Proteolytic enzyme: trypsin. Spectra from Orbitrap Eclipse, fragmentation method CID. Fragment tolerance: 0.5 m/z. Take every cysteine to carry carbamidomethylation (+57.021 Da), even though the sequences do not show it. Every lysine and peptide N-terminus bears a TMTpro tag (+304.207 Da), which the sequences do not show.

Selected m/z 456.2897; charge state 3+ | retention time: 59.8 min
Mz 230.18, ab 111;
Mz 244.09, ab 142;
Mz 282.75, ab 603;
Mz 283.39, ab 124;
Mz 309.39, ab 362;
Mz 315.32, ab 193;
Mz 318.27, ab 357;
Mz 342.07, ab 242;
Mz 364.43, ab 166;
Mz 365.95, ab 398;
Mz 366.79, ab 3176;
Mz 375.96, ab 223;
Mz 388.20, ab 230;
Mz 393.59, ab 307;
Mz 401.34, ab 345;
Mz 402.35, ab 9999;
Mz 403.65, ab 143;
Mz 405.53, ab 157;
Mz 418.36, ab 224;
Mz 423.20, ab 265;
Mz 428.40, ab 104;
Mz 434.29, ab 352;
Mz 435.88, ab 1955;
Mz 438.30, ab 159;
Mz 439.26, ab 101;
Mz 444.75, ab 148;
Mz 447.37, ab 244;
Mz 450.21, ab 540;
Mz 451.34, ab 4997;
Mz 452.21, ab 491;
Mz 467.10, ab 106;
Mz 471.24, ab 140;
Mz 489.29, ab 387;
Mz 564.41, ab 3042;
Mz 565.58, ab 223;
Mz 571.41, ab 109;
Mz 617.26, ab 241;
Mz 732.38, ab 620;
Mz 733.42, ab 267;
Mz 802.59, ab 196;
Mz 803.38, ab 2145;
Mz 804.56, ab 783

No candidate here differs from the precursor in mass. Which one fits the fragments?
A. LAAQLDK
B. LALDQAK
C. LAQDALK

It's C: LAQDALK. Compare the matched b and y ions: 4 for A, 3 for B and 10 for C.

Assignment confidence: 95%
Fragment matches:
b5++	402.35
y1	451.34
b4++	366.79
y2	564.41
b5	803.38
b5 13C	804.56
b4	732.38
y2++	282.75
y1 13C	452.21
b2	489.29
y3++	318.27
y1-NH3	434.29
b1	418.36
y4++	375.96
y2 13C	565.58